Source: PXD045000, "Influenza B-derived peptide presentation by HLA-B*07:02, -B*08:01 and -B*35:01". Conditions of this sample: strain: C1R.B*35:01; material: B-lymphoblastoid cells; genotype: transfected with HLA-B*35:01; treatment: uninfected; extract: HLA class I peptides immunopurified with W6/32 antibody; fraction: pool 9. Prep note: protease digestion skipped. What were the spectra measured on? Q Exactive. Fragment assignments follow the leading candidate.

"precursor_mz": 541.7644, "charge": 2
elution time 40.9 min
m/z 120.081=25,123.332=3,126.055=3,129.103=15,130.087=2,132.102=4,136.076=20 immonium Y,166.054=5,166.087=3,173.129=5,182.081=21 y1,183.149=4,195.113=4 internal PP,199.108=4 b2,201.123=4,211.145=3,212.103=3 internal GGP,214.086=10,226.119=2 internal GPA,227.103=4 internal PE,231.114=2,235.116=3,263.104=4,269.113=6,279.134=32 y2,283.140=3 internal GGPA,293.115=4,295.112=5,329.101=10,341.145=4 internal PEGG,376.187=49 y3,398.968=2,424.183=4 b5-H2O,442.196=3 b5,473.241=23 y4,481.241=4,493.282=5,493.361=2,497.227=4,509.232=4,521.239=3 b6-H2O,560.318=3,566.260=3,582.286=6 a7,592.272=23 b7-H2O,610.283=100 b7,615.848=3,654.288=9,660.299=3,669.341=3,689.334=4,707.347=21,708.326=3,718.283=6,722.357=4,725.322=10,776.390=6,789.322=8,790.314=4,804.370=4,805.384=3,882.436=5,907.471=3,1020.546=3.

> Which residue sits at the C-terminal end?
Tyrosine, Y.

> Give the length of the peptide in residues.
It has 11 residues.

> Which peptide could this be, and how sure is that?
TPEGGPAPPPY [very high, 99%]